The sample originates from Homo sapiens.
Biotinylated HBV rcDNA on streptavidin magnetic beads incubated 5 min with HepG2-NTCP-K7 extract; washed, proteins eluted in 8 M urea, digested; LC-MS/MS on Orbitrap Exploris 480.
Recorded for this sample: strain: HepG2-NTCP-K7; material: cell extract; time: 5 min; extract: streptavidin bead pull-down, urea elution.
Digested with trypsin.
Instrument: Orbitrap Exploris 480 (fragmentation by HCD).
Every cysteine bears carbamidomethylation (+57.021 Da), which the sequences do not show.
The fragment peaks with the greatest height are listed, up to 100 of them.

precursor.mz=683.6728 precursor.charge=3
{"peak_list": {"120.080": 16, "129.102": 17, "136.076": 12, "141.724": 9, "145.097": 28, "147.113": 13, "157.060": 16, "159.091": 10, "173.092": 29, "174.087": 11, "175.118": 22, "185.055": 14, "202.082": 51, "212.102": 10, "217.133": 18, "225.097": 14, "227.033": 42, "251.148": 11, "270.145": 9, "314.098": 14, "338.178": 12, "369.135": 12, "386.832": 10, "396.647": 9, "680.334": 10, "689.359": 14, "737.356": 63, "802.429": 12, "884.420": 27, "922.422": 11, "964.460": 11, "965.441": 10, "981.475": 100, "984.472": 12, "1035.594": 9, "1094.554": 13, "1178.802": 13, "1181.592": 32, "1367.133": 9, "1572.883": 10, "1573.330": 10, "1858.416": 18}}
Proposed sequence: SNETSVIHSLPFGEQTFR
ID confidence: 90%
Other candidates: nothing close
Elemental formula: C90H137N25O30 | Calculated monoisotopic mass: 2047.9963 Da | Mass error: +0.1 ppm | Intensity explained: 52% | Bonds covered: 8 of 17 | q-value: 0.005 | Source protein: Paternally-expressed gene 3 protein (PEG3, Q9GZU2) | Position in protein: 946-963 | Organism: Homo sapiens
Assigned peaks: 120.08 is imm. F; 174.09 is a(2); 175.12 is y(1); 185.06 is b(2)-NH3; 202.08 is b(2); 225.10 is internal HS; 251.15 is internal IH; 314.10 is b(3)-NH3; 338.18 is internal IHS; 680.33 is y(5); 737.36 is y(6); 884.42 is y(7); 981.48 is y(8); 1094.55 is y(9); 1181.59 is y(10)